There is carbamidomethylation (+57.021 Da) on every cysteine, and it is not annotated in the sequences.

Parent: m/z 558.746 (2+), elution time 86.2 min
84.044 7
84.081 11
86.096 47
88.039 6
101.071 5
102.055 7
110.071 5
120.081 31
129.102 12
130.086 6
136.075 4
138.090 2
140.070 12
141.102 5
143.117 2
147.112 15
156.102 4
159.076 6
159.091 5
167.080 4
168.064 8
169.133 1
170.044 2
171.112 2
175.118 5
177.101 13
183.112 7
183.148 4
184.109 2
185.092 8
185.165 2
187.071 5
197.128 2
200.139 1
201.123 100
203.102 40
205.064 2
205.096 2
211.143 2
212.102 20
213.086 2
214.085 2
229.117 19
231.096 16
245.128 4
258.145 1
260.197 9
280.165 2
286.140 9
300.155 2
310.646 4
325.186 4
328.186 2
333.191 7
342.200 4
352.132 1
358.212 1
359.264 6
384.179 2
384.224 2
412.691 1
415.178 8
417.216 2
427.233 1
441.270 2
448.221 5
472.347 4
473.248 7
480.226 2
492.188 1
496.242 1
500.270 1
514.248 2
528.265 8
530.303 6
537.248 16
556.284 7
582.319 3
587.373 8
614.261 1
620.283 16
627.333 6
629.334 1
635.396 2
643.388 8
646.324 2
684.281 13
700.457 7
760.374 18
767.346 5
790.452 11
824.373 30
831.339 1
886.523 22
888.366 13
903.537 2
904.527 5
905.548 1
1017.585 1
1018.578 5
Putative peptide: DLGFM(ox)GM(ox)WK
Match probability: 0.99
Theoretical neutral mass: 1115.4780 Da | Intensity explained: 48% | Precursor neutral mass: 1115.477 Da | Order taken from the database: D1-L2
Assignments: 201.123 -> a(2), 86.096 -> L/I immonium, 120.081 -> F immonium, 824.373 -> y(7)-CH4SO, 229.117 -> b(2), 620.283 -> y(5)-CH4SO, 537.248 -> y(4), 147.112 -> y(1), 888.366 -> y(7), 684.281 -> y(5), 129.102 -> y(1)-H2O, 84.081 -> K-NH3 immonium, 286.140 -> b(3), 333.191 -> y(2), 473.248 -> y(4)-CH4SO, 130.086 -> y(1)-NH3, 88.039 -> a(1), 159.091 -> W immonium, 767.346 -> y(6)-CH4SO, 480.226 -> y(3), 258.145 -> a(3), 352.132 -> GFM(ox) internal

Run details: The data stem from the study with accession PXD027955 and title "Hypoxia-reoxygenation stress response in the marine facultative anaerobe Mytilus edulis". The material is from Mytilus edulis. Sample details: material: digestive gland mitochondria; extract: phosphoprotein enrichment; treatment: normoxic control. Enzyme used for proteolysis: trypsin. MS instrument: Q Exactive.